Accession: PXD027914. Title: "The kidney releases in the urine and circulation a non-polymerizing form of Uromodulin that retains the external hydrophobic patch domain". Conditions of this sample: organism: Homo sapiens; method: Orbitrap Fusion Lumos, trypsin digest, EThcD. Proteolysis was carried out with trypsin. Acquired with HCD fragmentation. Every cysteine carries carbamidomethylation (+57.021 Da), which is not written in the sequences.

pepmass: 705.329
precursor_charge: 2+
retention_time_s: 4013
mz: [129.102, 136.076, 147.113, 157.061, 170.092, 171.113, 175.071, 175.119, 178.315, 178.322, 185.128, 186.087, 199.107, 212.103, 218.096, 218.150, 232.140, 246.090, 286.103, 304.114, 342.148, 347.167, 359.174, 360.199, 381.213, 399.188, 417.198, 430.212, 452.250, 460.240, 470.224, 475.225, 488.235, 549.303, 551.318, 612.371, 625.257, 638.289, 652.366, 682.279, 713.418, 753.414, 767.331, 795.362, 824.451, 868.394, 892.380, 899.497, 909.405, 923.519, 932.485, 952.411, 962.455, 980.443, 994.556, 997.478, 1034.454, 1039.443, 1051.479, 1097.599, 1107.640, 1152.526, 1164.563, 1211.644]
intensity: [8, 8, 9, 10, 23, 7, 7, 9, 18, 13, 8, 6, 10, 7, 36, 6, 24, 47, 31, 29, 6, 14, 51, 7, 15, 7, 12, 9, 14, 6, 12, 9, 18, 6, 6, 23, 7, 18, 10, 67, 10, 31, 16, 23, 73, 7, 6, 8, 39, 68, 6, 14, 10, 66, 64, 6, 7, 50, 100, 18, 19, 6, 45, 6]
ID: NMLAANIGYDDGR, possible; or NMLAANLGYDDGR, possible
Precursor neutral mass: 1408.643 Da
Interpreted peaks under the best match:
- 175.119: y1
- 232.140: y2
- 347.167: y3
- 625.257: y5
- 682.279: y6
- 795.362: y7
- 909.405: y8
- 980.443: y9
- 1051.479: y10
- 1164.563: y11
- 246.090: b2
- 359.174: b3
- 430.212: b4
- 892.380: y8-NH3
- 1034.454: y10-NH3
- 342.148: b3-NH3
- 218.096: a2
- 171.113: internal-IG
- 185.128: internal-LA
- 186.087: internal-AN
- 136.076: Y immonium
Probable second peptide in the scan: SSELAVATTVAYAK (2+), giving y1 147.113, b2 175.071, y2 218.150, b3 304.114, y3 381.213, b4 417.198, y4 452.250, b5 488.235, y5 551.318, y6 652.366, y7 753.414, y8 824.451, y9 923.519, y10 994.556, y11 1107.640